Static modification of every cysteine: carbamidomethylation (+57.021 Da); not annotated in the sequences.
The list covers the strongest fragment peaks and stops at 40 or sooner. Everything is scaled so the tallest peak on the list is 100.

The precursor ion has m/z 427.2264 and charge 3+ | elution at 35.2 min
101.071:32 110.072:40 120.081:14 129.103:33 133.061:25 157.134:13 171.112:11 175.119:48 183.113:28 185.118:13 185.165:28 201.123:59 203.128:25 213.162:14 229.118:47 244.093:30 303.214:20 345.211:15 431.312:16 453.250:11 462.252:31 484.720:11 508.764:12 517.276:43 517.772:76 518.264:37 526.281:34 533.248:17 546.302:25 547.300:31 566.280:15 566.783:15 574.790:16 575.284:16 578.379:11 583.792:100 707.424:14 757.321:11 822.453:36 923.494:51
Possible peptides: {"LDQTDEFKKR": 0.99}
Modified residues: none
Elemental formula: C55H90N16O19
Monoisotopic mass: 1278.6568 Da
Precursor error: +0.4 ppm
Intensity explained: 64%
Annotation:
m/z 101.07: imm. Q
m/z 120.08: imm. F
m/z 175.12: y1
m/z 201.12: a2
m/z 229.12: b2
m/z 244.09: internal-DQ
m/z 303.21: y2
m/z 345.21: y5-H2O++
m/z 431.31: y3
m/z 453.25: y7-H2O++
m/z 462.25: y7++
m/z 517.28: y8-H2O++
m/z 517.77: y8-NH3++
m/z 526.28: y8++
m/z 574.79: y9-H2O++
m/z 575.28: y9-NH3++
m/z 578.38: y4
m/z 583.79: y9++
m/z 707.42: y5
m/z 822.45: y6
m/z 923.49: y7

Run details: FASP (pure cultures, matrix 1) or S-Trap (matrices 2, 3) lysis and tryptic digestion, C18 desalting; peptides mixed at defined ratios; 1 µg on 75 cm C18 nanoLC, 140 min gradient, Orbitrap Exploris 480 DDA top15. The protease here was trypsin. How were the spectra acquired? On Orbitrap Exploris 480, using HCD.